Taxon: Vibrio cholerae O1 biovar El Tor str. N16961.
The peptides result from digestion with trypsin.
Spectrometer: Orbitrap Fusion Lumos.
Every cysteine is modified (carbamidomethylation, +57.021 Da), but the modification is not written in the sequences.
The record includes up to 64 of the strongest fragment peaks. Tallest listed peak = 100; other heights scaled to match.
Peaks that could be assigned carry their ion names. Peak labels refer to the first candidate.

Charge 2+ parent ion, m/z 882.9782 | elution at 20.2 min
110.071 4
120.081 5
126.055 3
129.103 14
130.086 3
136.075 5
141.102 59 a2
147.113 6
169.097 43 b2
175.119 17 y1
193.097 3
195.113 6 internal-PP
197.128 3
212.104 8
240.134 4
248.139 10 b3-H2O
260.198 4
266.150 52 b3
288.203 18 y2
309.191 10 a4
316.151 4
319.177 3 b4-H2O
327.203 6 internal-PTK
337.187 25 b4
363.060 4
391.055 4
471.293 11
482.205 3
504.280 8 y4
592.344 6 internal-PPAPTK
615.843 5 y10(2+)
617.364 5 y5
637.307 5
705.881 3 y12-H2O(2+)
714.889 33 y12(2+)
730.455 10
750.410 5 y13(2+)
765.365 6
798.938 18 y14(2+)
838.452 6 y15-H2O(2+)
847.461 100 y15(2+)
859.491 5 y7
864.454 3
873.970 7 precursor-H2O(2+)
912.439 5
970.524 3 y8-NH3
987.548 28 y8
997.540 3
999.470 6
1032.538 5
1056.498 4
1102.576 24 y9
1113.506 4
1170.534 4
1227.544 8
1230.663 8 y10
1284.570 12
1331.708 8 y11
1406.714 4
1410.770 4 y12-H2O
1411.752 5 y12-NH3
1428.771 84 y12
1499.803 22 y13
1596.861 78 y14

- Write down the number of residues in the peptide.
  The peptide is 16 residues long.

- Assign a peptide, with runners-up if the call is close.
  APPAPTKDQELLSEIR
Est. probability: 99%
Apparently also in the isolation window: FSSCGGGGGSFGAGGGFGSR (2+, m/z 883.37): y7 637.307 | y9 765.365 | y10 912.439 | y11 999.470 | y13 1113.506 | y14 1170.534 | y15 1227.544 | y16 1284.570